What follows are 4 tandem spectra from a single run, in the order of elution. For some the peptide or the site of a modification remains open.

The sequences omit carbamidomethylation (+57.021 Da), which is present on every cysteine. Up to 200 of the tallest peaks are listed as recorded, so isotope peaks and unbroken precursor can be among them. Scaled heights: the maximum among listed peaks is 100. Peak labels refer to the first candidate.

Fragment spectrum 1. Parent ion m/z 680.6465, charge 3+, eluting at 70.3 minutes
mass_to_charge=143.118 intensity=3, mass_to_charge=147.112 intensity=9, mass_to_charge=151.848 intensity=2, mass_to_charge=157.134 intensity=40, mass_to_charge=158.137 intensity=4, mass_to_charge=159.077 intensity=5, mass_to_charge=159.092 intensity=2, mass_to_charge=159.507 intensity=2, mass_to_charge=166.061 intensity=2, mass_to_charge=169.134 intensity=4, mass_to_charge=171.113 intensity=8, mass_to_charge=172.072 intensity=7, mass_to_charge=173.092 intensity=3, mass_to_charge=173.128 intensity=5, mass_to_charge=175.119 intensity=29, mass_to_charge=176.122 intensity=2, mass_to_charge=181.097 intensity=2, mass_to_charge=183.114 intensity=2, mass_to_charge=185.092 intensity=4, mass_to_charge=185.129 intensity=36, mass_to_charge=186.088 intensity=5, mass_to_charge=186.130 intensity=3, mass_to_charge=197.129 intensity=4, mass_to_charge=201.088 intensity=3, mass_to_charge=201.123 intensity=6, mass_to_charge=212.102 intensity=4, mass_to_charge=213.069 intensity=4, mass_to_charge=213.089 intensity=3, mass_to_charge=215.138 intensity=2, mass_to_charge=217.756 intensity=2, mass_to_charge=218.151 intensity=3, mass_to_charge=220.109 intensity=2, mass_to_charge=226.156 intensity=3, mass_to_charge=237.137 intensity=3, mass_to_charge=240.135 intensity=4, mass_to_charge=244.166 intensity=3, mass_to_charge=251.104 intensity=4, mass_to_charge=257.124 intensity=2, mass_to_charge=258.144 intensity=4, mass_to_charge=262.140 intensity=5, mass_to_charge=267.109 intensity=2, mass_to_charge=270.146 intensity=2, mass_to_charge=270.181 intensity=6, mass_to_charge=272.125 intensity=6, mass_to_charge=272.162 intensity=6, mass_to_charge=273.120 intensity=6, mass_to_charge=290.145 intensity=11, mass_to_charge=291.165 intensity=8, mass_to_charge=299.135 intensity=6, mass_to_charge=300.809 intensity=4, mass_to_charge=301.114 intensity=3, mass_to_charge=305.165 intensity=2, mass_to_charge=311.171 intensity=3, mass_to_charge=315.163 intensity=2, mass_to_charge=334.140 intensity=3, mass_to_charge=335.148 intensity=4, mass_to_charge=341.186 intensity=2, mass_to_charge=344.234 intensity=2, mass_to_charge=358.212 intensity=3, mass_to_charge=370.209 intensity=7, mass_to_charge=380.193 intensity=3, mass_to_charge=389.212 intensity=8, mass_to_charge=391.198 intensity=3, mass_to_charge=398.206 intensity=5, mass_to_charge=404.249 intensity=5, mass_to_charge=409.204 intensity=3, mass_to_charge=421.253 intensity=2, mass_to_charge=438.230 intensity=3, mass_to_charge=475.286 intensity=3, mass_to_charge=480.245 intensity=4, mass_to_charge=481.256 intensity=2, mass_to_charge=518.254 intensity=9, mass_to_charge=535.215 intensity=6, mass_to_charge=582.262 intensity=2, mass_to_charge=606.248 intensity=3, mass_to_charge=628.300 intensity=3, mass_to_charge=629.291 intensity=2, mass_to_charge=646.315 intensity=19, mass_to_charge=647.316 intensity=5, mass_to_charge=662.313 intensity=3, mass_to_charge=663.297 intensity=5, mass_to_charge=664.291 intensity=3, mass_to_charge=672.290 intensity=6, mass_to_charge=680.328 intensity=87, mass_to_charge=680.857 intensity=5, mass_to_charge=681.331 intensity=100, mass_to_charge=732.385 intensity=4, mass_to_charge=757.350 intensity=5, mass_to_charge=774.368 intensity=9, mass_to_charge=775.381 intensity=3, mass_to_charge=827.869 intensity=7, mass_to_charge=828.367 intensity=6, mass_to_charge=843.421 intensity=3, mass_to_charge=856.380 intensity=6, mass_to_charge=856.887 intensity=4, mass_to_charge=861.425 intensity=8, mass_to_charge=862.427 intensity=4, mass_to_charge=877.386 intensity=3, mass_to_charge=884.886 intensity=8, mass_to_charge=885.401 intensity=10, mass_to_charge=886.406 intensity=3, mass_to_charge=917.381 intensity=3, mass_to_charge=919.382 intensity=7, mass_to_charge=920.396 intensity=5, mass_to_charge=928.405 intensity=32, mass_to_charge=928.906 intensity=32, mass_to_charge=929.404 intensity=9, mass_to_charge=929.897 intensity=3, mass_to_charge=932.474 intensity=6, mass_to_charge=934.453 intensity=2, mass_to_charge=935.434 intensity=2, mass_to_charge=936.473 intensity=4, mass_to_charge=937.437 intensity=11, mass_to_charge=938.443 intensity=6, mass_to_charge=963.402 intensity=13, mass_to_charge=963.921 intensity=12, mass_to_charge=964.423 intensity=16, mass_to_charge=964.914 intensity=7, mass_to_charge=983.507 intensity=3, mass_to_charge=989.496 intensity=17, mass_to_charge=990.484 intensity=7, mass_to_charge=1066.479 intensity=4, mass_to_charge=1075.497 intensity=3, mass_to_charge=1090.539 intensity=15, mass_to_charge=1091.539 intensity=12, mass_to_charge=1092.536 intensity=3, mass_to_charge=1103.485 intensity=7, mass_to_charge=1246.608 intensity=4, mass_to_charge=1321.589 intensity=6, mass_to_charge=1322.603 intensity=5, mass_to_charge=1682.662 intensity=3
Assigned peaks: [(157.134, "a2"), (158.137, "a2 isotope"), (159.077, "int. AS"), (169.134, "int. PV-CO"), (175.119, "y1"), (176.122, "y1 isotope"), (185.129, "b2"), (186.130, "b2 isotope"), (197.129, "int. PV"), (212.102, "int. GGP"), (244.166, "a3"), (257.124, "int. QQ"), (272.162, "b3"), (273.120, "y2-NH3"), (290.145, "y2"), (299.135, "int. SGGP"), (311.171, "b4-H2O"), (389.212, "y3"), (518.254, "y4"), (582.262, "y9++"), (628.300, "y5-H2O"), (629.291, "y5-NH3"), (646.315, "y5"), (647.316, "y5 isotope"), (757.350, "y6-NH3"), (774.368, "y6"), (827.869, "y14++"), (828.367, "y14++ isotope"), (856.380, "y15++"), (856.887, "y15++ isotope"), (877.386, "b10"), (884.886, "y16++"), (919.382, "y17-H2O++"), (920.396, "y7-NH3"), (928.405, "y17++"), (928.906, "y17++ isotope"), (929.404, "y17++ 2nd isotope"), (937.437, "y7"), (938.443, "y7 isotope"), (963.921, "y18++"), (964.423, "y18++ isotope"), (1066.479, "y8"), (1075.497, "a12"), (1103.485, "b12"), (1321.589, "y11"), (1322.603, "y11 isotope")]
Sequence: LASGGPVDTGPEYQQEVDR with a sodium ion in place of a proton (+21.982 Da); the site is not settled (90%)
From protein: ATP synthase peripheral stalk subunit F6, mitochondrial (Atp5pf, P21571) | Organism: Rattus norvegicus

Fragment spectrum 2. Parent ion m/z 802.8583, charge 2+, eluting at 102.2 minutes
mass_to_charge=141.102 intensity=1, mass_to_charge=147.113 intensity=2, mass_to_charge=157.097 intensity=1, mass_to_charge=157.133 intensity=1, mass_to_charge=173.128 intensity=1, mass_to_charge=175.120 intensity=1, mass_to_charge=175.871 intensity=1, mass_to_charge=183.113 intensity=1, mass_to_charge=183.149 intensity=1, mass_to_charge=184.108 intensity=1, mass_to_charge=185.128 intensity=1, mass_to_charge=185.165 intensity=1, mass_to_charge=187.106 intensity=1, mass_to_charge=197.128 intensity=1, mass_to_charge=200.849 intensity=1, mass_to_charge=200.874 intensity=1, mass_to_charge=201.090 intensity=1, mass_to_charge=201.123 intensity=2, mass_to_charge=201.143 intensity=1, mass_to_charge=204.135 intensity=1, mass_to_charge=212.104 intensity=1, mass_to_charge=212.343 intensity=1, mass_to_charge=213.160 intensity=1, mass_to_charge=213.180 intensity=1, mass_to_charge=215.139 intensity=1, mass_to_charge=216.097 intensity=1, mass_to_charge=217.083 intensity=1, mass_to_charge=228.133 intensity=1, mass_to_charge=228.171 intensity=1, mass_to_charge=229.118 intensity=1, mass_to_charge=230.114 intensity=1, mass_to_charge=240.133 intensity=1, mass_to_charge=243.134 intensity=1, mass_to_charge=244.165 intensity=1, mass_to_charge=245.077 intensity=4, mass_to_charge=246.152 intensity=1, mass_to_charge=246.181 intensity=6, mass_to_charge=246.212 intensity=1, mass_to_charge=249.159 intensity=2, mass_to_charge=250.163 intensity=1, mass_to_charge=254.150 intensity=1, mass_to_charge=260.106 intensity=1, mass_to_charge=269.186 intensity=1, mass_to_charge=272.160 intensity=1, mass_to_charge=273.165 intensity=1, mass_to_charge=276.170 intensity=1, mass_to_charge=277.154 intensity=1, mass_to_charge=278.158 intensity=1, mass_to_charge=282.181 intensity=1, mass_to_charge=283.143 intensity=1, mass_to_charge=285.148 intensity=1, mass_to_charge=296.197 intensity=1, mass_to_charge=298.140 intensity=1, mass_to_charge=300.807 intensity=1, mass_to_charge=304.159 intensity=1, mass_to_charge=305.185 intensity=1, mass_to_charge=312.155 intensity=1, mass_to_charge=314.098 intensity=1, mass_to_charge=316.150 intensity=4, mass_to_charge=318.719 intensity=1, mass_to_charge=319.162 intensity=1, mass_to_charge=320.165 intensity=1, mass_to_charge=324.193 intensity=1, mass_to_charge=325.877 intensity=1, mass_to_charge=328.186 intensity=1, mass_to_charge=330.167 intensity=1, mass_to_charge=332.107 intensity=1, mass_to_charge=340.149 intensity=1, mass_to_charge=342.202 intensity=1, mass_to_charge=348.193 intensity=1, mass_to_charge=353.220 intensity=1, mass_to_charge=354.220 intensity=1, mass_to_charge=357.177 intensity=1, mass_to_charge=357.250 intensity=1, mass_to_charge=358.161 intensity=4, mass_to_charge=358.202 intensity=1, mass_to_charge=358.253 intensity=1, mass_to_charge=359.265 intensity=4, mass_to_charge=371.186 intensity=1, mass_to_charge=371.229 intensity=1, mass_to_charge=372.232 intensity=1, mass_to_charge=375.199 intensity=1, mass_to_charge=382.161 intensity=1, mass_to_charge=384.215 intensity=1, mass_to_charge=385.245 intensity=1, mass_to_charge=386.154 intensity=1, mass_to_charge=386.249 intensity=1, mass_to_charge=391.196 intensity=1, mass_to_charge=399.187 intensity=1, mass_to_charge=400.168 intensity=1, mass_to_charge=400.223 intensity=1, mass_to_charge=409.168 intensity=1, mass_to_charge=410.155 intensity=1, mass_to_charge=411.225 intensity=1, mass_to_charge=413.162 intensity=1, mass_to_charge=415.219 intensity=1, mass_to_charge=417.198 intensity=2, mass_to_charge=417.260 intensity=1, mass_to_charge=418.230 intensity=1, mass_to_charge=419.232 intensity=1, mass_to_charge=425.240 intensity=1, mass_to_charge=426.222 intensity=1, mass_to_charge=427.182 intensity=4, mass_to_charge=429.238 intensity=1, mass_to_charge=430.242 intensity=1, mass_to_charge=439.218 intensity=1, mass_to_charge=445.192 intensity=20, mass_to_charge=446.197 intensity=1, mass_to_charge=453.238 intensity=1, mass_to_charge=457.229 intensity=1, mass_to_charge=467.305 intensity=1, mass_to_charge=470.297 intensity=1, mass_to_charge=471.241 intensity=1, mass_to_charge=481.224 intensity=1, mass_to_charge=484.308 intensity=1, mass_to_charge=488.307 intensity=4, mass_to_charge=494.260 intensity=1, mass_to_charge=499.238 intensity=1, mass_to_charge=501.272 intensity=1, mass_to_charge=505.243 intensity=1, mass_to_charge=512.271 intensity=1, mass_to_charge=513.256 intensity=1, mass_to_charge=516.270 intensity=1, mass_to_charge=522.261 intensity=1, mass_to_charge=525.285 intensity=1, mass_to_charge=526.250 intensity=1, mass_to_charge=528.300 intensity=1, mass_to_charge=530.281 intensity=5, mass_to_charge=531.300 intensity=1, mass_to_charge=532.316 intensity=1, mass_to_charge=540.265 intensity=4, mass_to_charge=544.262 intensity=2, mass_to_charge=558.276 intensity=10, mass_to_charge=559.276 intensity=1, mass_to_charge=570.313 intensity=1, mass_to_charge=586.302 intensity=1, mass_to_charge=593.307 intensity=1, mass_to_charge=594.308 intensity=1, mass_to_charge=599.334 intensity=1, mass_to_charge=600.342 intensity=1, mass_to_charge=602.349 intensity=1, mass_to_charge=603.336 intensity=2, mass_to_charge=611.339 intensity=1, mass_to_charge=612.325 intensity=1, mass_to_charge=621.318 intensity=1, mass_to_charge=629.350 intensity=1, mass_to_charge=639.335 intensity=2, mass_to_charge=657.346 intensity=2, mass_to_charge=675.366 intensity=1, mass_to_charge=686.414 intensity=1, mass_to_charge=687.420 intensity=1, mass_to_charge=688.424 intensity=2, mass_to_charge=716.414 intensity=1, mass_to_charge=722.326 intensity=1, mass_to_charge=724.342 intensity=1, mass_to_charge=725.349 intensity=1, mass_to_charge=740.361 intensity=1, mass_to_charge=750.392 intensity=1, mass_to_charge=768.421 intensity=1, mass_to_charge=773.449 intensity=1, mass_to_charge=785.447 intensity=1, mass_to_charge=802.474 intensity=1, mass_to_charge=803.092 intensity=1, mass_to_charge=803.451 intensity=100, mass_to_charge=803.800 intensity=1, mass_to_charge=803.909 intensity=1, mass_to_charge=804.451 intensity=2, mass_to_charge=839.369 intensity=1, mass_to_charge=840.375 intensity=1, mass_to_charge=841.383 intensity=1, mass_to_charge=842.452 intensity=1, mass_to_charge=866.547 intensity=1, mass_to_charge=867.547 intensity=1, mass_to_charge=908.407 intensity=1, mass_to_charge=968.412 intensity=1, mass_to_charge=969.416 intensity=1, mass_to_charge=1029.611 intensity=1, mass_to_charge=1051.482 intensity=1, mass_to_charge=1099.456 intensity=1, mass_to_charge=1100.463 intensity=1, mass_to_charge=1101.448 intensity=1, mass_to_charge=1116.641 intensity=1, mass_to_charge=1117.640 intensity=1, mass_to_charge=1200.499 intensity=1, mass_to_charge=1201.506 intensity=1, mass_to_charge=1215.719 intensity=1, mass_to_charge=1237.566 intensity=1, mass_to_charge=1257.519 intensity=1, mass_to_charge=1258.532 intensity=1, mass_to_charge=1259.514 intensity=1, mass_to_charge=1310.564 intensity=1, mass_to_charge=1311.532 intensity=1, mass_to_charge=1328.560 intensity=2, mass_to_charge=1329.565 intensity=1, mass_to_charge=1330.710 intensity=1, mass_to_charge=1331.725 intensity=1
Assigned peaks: [(175.120, "y1"), (249.159, "a2"), (250.163, "a2 isotope"), (277.154, "b2"), (278.158, "b2 isotope"), (304.159, "y2"), (348.193, "b3"), (375.199, "y3"), (505.243, "y4-NH3"), (522.261, "y4"), (593.307, "y5"), (594.308, "y5 isotope"), (724.342, "y6"), (725.349, "y6 isotope"), (839.369, "y7"), (840.375, "y7 isotope"), (841.383, "y7 2nd isotope"), (968.412, "y8"), (969.416, "y8 isotope"), (1099.456, "y9"), (1100.463, "y9 isotope"), (1200.499, "y10"), (1201.506, "y10 isotope"), (1257.519, "y11"), (1258.532, "y11 isotope"), (1311.532, "y12-NH3"), (1328.560, "y12"), (1329.565, "y12 isotope")]
Sequence: YIAGTMEDMAFAER (90%)
Molecular formula: C69H105N17O23S2 | Precursor mass error: +0.6 ppm

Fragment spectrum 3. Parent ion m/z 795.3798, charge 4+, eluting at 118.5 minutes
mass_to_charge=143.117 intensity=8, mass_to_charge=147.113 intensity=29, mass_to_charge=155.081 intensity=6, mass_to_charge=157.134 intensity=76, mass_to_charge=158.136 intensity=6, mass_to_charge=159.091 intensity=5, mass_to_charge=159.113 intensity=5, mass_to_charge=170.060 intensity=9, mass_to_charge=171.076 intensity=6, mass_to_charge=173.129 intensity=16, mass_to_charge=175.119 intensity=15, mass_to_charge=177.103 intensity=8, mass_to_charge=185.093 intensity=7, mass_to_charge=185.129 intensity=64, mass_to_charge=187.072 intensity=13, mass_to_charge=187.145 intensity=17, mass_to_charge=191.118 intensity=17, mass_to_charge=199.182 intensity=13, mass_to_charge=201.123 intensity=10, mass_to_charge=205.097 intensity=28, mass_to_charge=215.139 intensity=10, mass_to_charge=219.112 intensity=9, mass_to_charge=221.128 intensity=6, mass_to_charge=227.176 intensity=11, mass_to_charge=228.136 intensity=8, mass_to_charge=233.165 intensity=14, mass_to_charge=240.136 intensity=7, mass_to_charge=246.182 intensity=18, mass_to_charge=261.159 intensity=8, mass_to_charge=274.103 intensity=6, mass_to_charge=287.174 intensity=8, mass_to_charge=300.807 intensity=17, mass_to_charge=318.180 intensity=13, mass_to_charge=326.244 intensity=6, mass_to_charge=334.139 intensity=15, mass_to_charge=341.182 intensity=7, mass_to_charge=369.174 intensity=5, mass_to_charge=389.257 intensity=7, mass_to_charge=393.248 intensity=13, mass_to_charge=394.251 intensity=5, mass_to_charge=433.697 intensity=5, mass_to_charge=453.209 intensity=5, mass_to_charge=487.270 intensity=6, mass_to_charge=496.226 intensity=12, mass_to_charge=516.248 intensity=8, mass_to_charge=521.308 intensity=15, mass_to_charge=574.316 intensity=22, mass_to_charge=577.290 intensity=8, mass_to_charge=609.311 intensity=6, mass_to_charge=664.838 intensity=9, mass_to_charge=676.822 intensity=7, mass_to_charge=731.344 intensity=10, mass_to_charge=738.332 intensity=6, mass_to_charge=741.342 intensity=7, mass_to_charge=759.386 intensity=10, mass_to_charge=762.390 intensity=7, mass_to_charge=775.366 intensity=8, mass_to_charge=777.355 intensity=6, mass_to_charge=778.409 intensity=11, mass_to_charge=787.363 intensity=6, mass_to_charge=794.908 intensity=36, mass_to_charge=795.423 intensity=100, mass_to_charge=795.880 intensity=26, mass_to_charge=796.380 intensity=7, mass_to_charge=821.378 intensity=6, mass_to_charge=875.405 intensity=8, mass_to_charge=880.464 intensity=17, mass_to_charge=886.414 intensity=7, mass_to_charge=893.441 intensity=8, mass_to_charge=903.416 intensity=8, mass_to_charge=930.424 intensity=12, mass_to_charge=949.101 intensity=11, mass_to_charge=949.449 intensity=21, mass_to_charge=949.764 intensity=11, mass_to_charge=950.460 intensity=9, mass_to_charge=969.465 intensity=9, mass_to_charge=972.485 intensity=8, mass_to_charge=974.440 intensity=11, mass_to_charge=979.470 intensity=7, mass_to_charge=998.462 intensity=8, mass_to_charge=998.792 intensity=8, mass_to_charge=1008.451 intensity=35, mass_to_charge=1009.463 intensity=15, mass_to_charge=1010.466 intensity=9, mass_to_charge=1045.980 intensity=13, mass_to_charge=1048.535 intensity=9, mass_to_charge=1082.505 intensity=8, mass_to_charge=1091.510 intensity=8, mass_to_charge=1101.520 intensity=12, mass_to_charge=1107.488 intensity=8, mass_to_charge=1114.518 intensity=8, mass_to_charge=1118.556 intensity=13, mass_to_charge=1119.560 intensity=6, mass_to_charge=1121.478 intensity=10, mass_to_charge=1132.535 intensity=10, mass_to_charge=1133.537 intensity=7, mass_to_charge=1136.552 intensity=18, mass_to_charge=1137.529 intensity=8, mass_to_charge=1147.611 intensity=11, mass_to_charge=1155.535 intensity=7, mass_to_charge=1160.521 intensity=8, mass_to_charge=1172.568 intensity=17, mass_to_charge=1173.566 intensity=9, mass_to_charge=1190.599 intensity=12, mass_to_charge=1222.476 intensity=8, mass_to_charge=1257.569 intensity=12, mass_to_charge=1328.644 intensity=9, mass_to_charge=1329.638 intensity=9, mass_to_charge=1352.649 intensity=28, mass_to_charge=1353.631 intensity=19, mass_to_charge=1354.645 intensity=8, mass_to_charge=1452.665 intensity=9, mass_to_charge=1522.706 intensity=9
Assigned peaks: [(147.113, "y1"), (157.134, "a2"), (158.136, "a2 isotope"), (185.129, "b2"), (246.182, "y2"), (261.159, "y5++"), (274.103, "int. GES"), (318.180, "int. AFV"), (334.139, "int. FGE"), (393.248, "y3"), (394.251, "y3 isotope"), (496.226, "y9-NH3++"), (521.308, "y5"), (676.822, "y12++"), (777.355, "b14++"), (778.409, "y7"), (893.441, "y8"), (949.101, "y26+++"), (1008.451, "y9"), (1118.556, "y10-H2O"), (1119.560, "y10-H2O isotope"), (1136.552, "y10"), (1352.649, "y12")]
Sequence: LAFGESLM[Oxidation]THAMTFTAVSEKDDQEGAFVK with an M+2 precursor (50%); else LAFGESLMTHAM[Oxidation]TFTAVSEKDDQEGAFVK with an M+2 precursor (35%)
From protein: Bleomycin hydrolase (Blmh, P70645) | Organism: Rattus norvegicus

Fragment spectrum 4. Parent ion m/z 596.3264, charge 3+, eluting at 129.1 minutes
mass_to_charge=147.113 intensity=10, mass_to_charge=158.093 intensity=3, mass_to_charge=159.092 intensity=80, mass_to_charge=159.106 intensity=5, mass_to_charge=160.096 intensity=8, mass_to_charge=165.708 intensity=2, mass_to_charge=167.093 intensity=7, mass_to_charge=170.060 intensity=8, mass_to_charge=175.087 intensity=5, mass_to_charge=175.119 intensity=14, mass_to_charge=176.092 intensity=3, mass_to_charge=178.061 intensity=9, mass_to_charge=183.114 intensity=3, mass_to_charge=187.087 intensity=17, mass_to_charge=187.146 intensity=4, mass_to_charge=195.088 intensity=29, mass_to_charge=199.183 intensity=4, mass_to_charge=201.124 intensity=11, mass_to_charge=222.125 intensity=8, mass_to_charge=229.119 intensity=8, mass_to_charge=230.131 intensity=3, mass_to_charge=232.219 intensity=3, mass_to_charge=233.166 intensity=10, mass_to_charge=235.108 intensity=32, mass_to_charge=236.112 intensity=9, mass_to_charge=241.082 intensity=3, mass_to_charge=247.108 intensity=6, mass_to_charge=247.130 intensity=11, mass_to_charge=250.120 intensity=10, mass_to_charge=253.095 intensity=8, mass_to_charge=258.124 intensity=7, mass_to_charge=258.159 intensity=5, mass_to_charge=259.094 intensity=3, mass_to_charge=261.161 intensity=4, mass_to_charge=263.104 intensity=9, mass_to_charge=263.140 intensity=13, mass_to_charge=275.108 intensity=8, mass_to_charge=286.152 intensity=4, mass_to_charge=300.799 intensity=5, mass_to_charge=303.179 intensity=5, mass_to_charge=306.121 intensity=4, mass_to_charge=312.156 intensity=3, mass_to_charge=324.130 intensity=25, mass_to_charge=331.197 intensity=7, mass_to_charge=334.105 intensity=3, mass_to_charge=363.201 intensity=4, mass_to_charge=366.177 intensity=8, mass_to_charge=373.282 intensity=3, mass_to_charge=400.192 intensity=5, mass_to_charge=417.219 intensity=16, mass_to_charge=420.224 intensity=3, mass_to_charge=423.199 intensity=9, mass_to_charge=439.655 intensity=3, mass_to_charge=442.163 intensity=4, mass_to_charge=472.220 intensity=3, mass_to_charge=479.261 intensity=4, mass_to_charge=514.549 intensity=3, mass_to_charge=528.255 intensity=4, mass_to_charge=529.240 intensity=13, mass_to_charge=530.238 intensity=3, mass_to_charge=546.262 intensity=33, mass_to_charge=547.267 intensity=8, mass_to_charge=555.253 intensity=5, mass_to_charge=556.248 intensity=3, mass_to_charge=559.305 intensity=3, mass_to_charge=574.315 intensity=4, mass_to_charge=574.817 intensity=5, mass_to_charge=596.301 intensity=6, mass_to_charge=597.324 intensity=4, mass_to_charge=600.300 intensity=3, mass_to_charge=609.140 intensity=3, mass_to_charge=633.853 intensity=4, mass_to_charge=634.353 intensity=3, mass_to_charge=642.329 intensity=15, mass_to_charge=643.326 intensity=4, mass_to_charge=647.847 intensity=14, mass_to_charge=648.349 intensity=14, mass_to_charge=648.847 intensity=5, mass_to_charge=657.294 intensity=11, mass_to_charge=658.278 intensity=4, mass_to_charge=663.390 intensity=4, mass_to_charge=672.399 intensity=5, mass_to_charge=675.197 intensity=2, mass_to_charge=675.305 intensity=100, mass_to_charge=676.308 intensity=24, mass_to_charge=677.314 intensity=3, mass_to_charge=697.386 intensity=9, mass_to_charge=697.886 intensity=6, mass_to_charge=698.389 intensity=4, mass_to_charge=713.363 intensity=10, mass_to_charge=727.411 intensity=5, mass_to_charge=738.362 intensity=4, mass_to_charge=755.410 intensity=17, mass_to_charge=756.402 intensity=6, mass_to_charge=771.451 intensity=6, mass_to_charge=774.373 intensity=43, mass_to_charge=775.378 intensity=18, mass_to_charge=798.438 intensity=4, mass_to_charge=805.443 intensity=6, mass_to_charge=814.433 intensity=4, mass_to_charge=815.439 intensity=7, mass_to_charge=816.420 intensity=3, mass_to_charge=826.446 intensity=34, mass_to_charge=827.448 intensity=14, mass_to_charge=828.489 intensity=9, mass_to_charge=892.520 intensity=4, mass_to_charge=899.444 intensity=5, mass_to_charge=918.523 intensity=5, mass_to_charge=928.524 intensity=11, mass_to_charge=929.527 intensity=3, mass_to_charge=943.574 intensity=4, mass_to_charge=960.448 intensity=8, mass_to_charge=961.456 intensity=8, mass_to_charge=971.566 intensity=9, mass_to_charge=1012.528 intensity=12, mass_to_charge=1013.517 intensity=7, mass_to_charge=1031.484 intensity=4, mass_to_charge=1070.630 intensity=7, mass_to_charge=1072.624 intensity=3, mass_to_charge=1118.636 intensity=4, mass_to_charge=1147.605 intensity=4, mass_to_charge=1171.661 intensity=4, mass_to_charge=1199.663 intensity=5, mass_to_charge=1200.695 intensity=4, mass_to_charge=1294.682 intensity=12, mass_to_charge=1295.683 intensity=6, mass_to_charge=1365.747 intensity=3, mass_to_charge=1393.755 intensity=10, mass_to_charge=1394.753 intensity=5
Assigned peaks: [(167.093, "a2"), (195.088, "b2"), (229.119, "y2-H2O"), (247.130, "y2"), (306.121, "b3-H2O"), (312.156, "b6++"), (324.130, "b3"), (423.199, "b4"), (574.315, "b11++"), (574.817, "b11++ isotope"), (647.847, "b12++"), (648.349, "b12++ isotope"), (648.847, "b12++ 2nd isotope"), (697.386, "b13++"), (697.886, "b13++ isotope"), (698.389, "b13++ 2nd isotope"), (1147.605, "b11"), (1294.682, "b12"), (1295.683, "b12 isotope"), (1393.755, "b13"), (1394.753, "b13 isotope")]
Sequence: GHEVTVLRPSAFVFLD (60%); else another sequence or form (40%)

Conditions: The sample comes from Rattus norvegicus. Experimental condition: strain: Sprague-Dawley; material: liver; treatment: none (standard diet alone); dose: 0 mg/kg body weight; medium: standard diet; time: 12 weeks. Enzyme used for proteolysis: trypsin. The measurements used Q Exactive as the mass spectrometer and HCD for fragmentation.